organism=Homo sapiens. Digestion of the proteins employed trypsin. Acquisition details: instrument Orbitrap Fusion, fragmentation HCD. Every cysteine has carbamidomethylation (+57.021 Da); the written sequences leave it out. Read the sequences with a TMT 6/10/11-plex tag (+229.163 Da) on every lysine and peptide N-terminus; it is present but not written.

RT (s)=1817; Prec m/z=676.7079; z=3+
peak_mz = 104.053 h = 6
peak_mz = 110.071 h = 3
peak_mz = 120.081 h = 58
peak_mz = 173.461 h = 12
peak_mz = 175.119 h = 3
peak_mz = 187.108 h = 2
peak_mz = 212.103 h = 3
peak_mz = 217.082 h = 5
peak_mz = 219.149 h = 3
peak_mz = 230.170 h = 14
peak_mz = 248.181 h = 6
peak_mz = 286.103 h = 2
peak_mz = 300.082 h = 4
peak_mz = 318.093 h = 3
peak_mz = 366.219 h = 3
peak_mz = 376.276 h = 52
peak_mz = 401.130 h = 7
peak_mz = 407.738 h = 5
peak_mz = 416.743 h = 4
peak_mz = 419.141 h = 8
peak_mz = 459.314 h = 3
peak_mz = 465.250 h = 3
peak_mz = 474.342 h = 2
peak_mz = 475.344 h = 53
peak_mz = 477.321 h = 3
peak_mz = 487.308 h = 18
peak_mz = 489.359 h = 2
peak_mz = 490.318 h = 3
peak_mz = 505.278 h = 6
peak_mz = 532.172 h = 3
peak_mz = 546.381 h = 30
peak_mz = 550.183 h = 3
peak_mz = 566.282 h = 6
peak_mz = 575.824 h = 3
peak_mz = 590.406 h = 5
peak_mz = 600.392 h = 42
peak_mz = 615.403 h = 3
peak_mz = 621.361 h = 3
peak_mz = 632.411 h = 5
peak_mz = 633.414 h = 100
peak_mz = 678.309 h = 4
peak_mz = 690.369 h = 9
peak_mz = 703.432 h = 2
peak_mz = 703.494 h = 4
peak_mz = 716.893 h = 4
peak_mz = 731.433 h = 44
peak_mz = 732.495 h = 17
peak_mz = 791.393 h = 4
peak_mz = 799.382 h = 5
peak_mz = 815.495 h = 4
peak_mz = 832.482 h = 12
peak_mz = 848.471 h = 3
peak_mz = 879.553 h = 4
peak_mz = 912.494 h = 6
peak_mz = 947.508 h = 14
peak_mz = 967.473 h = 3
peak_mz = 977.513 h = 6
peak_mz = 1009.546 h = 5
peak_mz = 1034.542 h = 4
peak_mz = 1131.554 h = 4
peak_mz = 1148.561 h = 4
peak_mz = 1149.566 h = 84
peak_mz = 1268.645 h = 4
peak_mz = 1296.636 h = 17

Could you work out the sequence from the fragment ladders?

The precursor appears at m/z 676.7079 with charge 3+; its neutral mass is 2027.102 Da.

With water plus a proton (19.018) as the starting point, the y ladder from the C-terminus reads:
y1 376.276: +357.258 = K(+229.16)
y2 475.344: +99.068 = V
y3 546.381: +71.037 = A
y4 633.414: +87.033 = S
y6 879.553: +246.139 = a gap consistent with F + V
Last y ion to whole peptide (MH+): 1148.56 = an open gap

b-ion ladder, read starting at the N-terminus, from a single proton (1.007):
b 487.308: +486.301 = a gap consistent with R + T, after taking off the terminal +229.16
b 600.392: +113.084 = L/I
b 731.433: +131.041 = M
b 832.482: +101.049 = T
b 947.508: +115.026 = D
b 1034.542: +87.034 = S
b 1149.566: +115.024 = D
b 1296.636: +147.070 = F

Given the precursor mass, the b ion at 1296.636 and the y ion at 633.414 break bonds that are 99.07 apart: V

Reading, N- to C-terminus: <gap 486.301>LMTDSDFVSAVK (unresolved stretches are given as masses). Each L may be isoleucine.

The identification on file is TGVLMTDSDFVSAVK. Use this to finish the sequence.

(tmt)-TGV accounts for the 486.301 gap (calc. 486.300).
Total: 2027.101 Da calculated, 2027.102 Da from the precursor.

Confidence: very strong, 99%
Ion assignments: {"376.276": "y_1", "475.344": "y_2", "546.381": "y_3", "633.414": "y_4", "879.553": "y_6", "487.308": "b_3", "600.392": "b_4", "731.433": "b_5", "832.482": "b_6", "947.508": "b_7", "1034.542": "b_8", "1149.566": "b_9", "1296.636": "b_10", "615.403": "y_4-H2O", "1131.554": "b_9-H2O", "459.314": "a_3", "1268.645": "a_10", "187.108": "VS internal", "217.082": "TD internal", "300.082": "DSD-H2O internal", "318.093": "DSD internal", "419.141": "TDSD internal", "104.053": "M immonium", "120.081": "F immonium", "230.170": "intact tag"}